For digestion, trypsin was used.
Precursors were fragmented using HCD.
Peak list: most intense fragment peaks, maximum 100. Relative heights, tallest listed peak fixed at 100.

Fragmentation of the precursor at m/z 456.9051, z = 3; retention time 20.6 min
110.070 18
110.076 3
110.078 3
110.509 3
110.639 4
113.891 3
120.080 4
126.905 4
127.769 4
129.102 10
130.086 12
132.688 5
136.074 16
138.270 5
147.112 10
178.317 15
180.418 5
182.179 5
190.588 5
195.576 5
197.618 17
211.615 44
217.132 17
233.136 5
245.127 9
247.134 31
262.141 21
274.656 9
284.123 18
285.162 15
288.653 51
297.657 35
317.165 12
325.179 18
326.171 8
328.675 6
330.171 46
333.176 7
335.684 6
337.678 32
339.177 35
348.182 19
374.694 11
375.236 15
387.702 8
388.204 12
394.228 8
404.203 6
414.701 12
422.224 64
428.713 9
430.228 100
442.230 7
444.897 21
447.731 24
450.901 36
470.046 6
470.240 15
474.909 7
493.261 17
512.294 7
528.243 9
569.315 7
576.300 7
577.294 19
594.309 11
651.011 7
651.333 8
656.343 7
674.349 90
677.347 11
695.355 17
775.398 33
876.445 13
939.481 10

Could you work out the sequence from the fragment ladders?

Precursor (3+) at m/z 456.9051: neutral mass 1367.693 Da.

y series read C-terminus first; origin at water plus a proton (19.018):
y1 147.112: +128.094 = K
y2 262.141: +115.029 = D
y3 333.176: +71.035 = A
y4 430.228: +97.052 = P
y5 577.294: +147.066 = F
y6 674.349: +97.055 = P
y7 775.398: +101.049 = T
y8 876.445: +101.047 = T
What remains between the final y ion and the whole peptide (MH+)? 492.26 = an unassigned stretch

For the b series, read from the N-terminus and start from a proton (1.007):
b2 285.162: +284.155 = a mass that would fit Q + R
b3 422.224: +137.062 = H
b4 493.261: +71.037 = A
b5 594.309: +101.048 = T
b6 695.355: +101.046 = T
b8 939.481: +244.126 = a mass that would fit F + P, or L/I + M

What the steps support is [284.155]HATTPFPADK; they leave the rest open.

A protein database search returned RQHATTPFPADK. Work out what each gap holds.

The gap of 284.155 is RQ, calculated 284.160.
Total: 1367.695 Da calculated, 1367.693 Da from the precursor.

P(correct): 99%
Peak annotations: immonium H (110.070), immonium F (120.080), y1-H2O (129.102), y1-NH3 (130.086), y1 (147.112), b3++ (211.615), internal PF-CO (217.132), internal PF (245.127), b4++ (247.134), y2 (262.141), internal PAD (284.123), b2 (285.162), b5-H2O++ (288.653), b5++ (297.657), y6-H2O++ (328.675), y3 (333.176), y6++ (337.678), b6-H2O++ (339.177), b6++ (348.182), b7-H2O++ (387.702), y7++ (388.204), a3 (394.228), b3 (422.224), y4 (430.228), p-H2O+++ (450.901), b8++ (470.240), b4 (493.261), internal PFPAD (528.243), b5-H2O (576.300), y5 (577.294), b5 (594.309), y6-H2O (656.343), y6 (674.349), b6-H2O (677.347), b6 (695.355), y7 (775.398), y8 (876.445), b8 (939.481)